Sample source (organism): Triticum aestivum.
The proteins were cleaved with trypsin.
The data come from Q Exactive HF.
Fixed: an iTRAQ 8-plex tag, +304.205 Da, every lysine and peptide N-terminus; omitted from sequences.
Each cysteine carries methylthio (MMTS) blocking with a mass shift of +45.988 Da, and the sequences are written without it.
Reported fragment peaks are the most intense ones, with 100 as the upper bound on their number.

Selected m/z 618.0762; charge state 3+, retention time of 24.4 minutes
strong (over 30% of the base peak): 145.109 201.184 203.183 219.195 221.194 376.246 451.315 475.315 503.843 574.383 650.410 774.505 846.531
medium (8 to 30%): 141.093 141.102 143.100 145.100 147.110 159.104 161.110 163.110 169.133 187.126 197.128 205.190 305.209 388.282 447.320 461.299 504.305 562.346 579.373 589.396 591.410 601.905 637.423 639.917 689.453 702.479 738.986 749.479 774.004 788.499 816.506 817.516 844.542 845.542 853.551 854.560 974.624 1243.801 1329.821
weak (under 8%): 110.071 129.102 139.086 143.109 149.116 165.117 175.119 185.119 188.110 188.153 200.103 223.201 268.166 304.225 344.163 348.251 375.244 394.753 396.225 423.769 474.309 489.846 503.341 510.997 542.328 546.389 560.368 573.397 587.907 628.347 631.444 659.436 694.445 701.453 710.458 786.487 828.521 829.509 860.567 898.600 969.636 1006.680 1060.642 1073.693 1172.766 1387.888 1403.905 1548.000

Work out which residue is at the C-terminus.
Residue: lysine (K).

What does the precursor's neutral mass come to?
1851.207 Da, found by subtracting 1.00728 from the m/z and multiplying the difference by 3.

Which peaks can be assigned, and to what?
| m/z | ion |
|---|---|
| 451.315 | y1 |
| 579.373 | y2 |
| 650.410 | y3 |
| 749.479 | y4 |
| 375.244 | y4²⁺ |
| 846.531 | y5 |
| 423.769 | y5²⁺ |
| 639.917 | y6²⁺ |
| 689.453 | y7²⁺ |
| 738.986 | y8²⁺ |
| 376.246 | b1 |
| 475.315 | b2 |
| 574.383 | b3 |
| 1006.680 | b4 |
| 503.843 | b4²⁺ |
| 601.905 | b6²⁺ |
| 637.423 | b7²⁺ |
| 701.453 | b8²⁺ |
| 562.346 | y2-NH3 |
| 829.509 | y5-NH3 |
| 348.251 | a1 |
| 447.320 | a2 |
| 546.389 | a3 |
| 268.166 | int PVA |
| 396.225 | int PVAQ |
| 631.444 | int VVK |
| 305.209 | intact tag |

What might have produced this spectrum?
AVVKPVAQK
Est. probability: 99%

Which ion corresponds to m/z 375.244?
At m/z 375.244: y4²⁺, corresponding to the last 4 residues (VAQK), charge 2+.

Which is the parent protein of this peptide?
NAD(P)-binding domain-containing protein (LOC123070463, A0A9R1FK39), residues 458 to 466 (shared; other genes: 2).

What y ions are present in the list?
y1, y2, y3, y4, y5, y6, y7 and y8.